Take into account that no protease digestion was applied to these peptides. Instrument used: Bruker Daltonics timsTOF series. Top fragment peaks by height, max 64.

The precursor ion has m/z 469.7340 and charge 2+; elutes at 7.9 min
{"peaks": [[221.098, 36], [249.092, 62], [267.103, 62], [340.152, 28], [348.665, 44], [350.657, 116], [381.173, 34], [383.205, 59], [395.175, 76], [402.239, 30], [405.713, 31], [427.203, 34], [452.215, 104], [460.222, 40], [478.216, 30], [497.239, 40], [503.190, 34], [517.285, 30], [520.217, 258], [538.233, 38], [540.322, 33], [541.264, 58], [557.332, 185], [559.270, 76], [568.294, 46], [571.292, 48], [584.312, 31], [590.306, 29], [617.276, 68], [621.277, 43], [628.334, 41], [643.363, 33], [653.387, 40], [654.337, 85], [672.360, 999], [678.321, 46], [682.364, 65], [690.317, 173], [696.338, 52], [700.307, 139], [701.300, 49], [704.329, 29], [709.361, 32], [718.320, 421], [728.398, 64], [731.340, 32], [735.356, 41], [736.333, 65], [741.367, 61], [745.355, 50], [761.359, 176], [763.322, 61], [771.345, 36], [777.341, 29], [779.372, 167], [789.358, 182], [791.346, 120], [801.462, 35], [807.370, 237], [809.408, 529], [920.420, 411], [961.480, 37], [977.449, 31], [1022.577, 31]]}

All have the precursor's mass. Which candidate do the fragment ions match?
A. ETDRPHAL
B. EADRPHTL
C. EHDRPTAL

C fits best.

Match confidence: 99%
Fragment annotation: 672.360 (y6+), 809.408 (y7+), 718.320 (b6-H2O+), 520.217 (b4-H2O+), 807.370 (b7+), 557.332 (y5+), 789.358 (b7-H2O+), 779.372 (a7+), 654.337 (y6-H2O+), 395.175 (b7-H2O++), 617.276 (b5-H2O+), 736.333 (b6+), 267.103 (b2+), 249.092 (b2-H2O+), 538.233 (b4+), 540.322 (y5-NH3+)